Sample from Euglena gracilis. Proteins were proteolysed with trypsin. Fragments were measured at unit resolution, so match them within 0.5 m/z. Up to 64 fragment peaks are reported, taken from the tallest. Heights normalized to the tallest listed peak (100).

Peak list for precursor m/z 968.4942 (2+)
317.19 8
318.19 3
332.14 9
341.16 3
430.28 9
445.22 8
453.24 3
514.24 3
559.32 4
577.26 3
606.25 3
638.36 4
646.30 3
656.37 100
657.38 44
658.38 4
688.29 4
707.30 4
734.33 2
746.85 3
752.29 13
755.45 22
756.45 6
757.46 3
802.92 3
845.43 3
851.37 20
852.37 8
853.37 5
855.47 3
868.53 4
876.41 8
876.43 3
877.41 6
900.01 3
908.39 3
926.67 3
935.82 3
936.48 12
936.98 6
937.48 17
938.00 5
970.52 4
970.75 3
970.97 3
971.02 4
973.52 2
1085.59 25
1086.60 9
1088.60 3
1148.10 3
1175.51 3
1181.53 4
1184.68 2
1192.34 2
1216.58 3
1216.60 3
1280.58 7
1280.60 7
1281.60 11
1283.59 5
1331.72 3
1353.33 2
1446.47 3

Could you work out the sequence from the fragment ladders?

The neutral mass calculated from the precursor m/z 968.4942 and charge 2+ is 1934.974 Da.

Stepping through the y ions from the C-terminus, beginning from water plus a proton (19.018):
y ion 317.19: +298.17 = a stretch of undetermined residues
y ion 430.28: +113.09 = L/I
y ion 559.32: +129.04 = E
y ion 656.37: +97.05 = P
y ion 755.45: +99.08 = V
y ion 868.53: +113.08 = L/I
y ion 1085.59: +217.06 = a mass that would fit C(+57.02) + G
y ion 1184.68: +99.09 = V
y ion 1331.72: +147.04 = perhaps F, or M(+15.99)
From: last y ion; to: whole peptide (MH+); difference: 604.26 = a stretch of undetermined residues

From the N-terminus, the b series, with one proton (1.007) as its origin:
b ion 332.14: +331.13 = a stretch of undetermined residues
b ion 445.22: +113.08 = L/I
b ion 752.29: +307.07 = a mass that would fit C(+57.02) + F, or C(+57.02) + M(+15.99)
b ion 851.37: +99.08 = V
b ion 908.39: +57.02 = G
b ion 1181.53: +273.14 = a mass that would fit C(+57.02) + L/I, or S + W
b ion 1280.58: +99.05 = V

Given the precursor mass, the b ion at 445.22 and the y ion at 1331.72 break bonds that are 160.05 apart: C(+57.02)
Given the precursor mass, the b ion at 908.39 and the y ion at 868.53 break bonds that are 160.07 apart: C(+57.02)

These steps get as far as (331.13 Da)LC(cam)(147.04 Da)VGC(cam)LVPEL(298.17 Da), leaving the gaps open. Mass does not tell L from I, so L stands for either.

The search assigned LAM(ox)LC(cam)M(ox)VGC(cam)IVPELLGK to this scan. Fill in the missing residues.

LAM(ox) accounts for the 331.13 gap (calc. 331.157).
M(ox) accounts for the 147.04 gap (calc. 147.035).
LGK accounts for the 298.17 gap (calc. 298.200).
The peptide's calculated mass is 1934.970 Da.

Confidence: near certain
Identified fragments: y_6 at 656.37; y_6 isotope at 657.38; y_10 at 1085.59; y_7 at 755.45; b_7 at 851.37; b_6 at 752.29; b_3 at 332.14; y_10 isotope at 1086.60; y_4 at 430.28; b_4 at 445.22; y_3 at 317.19; b_7 isotope at 852.37; y_15^2 at 876.41; b_11 at 1280.58; y_7 isotope at 756.45; y_8 at 868.53; y_5 at 559.32; y_6-H2O at 638.36; b_10 at 1181.53; y_12 at 1331.72; b_8 at 908.39; y_14^2 at 802.92; a_5 at 577.26; b_6-H2O at 734.33; y_11 at 1184.68